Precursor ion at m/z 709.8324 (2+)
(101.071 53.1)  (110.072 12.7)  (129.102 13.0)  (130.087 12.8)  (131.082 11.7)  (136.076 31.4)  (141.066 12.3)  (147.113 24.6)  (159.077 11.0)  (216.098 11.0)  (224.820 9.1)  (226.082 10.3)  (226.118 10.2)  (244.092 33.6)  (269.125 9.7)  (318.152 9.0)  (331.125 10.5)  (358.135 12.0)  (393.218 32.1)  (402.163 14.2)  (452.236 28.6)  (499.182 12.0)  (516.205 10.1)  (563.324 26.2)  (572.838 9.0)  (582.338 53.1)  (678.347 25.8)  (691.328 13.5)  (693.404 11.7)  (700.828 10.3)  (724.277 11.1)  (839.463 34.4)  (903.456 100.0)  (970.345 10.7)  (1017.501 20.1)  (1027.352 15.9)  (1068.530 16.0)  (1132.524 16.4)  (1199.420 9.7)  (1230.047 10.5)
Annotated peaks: 147.11 y1 +K; 393.22 y3 +M[Oxidation]V; 563.32 y5 +GI; 678.35 y6 +D; 903.46 y8 +PQ; 452.24 y8(2+); 1017.50 y9 +N; 1132.52 y10 +D; 159.08 b2 +AS; 402.16 b4 +QD; 516.21 b5 +N; 129.10 y1-H2O; 130.09 y1-NH3; 839.46 y8-CH4SO; 1068.53 y10-CH4SO; 141.07 b2-H2O; 269.13 b3-H2O; 499.18 b5-NH3; 131.08 a2; 700.83 p-H2O(2+); 216.10 int. SQ; 226.12 int. PQ; 244.09 int. QD; 318.15 int. GIM[Oxidation]; 331.13 int. SQD; 358.14 int. QDN; 101.07 immonium Q
First choice: ASQDNPQDGIM[Oxidation]VK [confident]
Modified residues: oxidation on M11
Protein match: Serine-protein kinase ATM (ATM, Q13315)
Position in protein: 1634-1646
Precursor neutral mass: 1417.650 Da

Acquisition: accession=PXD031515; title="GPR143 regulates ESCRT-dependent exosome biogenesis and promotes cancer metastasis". Species: Homo sapiens. MS instrument: Q Exactive.